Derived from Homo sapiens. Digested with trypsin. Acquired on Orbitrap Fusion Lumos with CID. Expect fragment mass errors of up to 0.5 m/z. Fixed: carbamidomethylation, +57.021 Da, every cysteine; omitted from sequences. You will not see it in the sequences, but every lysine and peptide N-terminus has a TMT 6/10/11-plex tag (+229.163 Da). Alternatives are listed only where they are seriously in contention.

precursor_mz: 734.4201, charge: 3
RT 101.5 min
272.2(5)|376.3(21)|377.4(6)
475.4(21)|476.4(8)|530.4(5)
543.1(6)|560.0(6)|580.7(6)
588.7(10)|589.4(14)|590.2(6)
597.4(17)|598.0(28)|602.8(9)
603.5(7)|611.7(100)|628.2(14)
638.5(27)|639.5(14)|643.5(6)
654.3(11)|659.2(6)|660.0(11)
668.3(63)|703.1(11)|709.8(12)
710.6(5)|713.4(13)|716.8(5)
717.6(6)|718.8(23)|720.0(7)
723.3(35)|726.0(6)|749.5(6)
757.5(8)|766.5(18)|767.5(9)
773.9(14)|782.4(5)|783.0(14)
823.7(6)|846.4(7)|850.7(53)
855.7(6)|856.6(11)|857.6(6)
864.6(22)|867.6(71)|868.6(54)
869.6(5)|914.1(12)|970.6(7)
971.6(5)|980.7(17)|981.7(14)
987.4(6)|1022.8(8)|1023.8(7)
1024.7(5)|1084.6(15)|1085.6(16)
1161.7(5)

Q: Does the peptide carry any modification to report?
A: Negative.

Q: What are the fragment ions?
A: {"376.3": "y1", "377.4": "y1 iso1", "475.4": "y2", "476.4": "y2 iso1", "530.4": "b3", "543.1": "b8++", "602.8": "b9-NH3++ or b9-H2O++", "611.7": "b9++", "638.5": "y3", "639.5": "y3 iso1", "643.5": "b4", "668.3": "b10++", "718.8": "b11++", "723.3": "y10++", "749.5": "y4-NH3", "757.5": "b5", "766.5": "y4", "767.5": "y4 iso1", "782.4": "b12++", "856.6": "b6", "857.6": "b6 iso1", "867.6": "y5", "970.6": "b7", "971.6": "b7 iso1", "980.7": "y6", "1084.6": "b8"}

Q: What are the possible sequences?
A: SNVLNVNNHITQYVK
Confidence: secure, 99%